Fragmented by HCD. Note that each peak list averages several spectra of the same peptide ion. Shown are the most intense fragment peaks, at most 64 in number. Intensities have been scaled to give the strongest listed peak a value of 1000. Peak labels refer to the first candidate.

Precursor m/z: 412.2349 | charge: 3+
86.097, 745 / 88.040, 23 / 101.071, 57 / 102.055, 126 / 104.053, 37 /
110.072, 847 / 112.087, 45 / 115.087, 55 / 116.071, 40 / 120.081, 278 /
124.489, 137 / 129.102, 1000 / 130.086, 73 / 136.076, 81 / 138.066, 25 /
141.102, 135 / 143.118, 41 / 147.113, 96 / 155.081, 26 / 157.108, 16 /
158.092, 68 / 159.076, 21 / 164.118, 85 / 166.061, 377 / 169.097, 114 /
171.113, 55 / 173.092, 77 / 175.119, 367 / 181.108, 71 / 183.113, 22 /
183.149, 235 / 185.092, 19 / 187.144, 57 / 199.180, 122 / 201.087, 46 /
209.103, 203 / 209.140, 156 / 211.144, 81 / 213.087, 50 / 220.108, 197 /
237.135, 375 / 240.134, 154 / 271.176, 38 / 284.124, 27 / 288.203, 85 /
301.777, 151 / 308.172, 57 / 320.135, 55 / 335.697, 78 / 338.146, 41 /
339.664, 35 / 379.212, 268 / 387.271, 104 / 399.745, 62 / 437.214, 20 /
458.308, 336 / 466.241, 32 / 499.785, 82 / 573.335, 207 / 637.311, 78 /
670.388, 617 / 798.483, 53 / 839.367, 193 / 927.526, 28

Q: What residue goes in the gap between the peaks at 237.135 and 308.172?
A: The difference is 71.037, which corresponds to alanine (A), residue mass 71.037.

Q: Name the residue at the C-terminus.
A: Arginine (R).

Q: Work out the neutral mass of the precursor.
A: Using (m/z − 1.00728) × 3, the mass is 1233.683 Da.

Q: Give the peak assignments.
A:
ion	m/z
y1+	175.119
y2+	288.203
y3+	387.271
y4+	458.308
y5+	573.335
y6+	670.388
y6++	335.697
y7+	798.483
y7++	399.745
y8+	927.526
y9++	499.785
y10+++	379.212
b2+	237.135
b3+	308.172
b4+	437.214
y1-H2O+	157.108
y1-NH3+	158.092
y2-NH3+	271.176
a2+	209.140
internal AV-CO	143.118
internal AV	171.113
internal AE-CO	173.092
internal HA-CO	181.108
internal PD-CO	185.092
internal AE	201.087
internal HA	209.103
internal PD	213.087
internal PDA	284.124
internal HAE-H2O	320.135
internal HAE	338.146
internal HAEK	466.241
imm. L/I	86.097
imm. D	88.040
imm. E	102.055
imm. H	110.072
imm. R-NH3	112.087

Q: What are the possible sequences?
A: VHAEKPDAVLR 99%